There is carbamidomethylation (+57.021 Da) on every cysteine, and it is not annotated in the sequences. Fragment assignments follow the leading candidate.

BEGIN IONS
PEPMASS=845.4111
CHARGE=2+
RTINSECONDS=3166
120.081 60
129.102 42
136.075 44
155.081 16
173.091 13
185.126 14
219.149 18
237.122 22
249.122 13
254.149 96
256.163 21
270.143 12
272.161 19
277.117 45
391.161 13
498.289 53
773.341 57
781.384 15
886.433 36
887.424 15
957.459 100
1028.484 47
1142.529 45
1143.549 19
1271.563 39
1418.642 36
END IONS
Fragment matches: y1+ +R[Label:13C(6)15N(4)] at 185.13; y2+ +A at 256.16; y4+ +EI at 498.29; y6+ +CD at 773.34; y7+ +I at 886.43; y8+ +A at 957.46; y9+ +A at 1028.48; y10+ +N at 1142.53; y11+ +E at 1271.56; y12+ +F at 1418.64; b2+ +AT at 173.09; b3+ +V at 272.16; b2-H2O+ at 155.08; b3-H2O+ at 254.15; internal FE-CO at 249.12; internal FE at 277.12; internal FEN at 391.16; imm. F at 120.08
Suggested sequence: ATVFENAAICDEIAR[Label:13C(6)15N(4)] 99%
Chemical formula: C65[13C]6H114N16[15N]4O25S
Error: +0.5 ppm
Share of listed intensity explained: 79%
Bonds covered: 11 of 14
From protein: Transforming growth factor beta regulator 1 (TBRG1, Q3YBR2)
Observed mass: 1688.808 Da
Order taken from the database: A1-T2, C10-D11, E12-I13

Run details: The origin of the sample is Homo sapiens. The sample: strain: HEK293T; material: nuclear extract pull-down; extract: mononucleosome pull-down, in-gel digest; bait: H2AK119ub1 mononucleosome and unmodified H2A mononucleosome mixed. Cleaved with trypsin. Fragmentation: HCD; instrument: Q Exactive.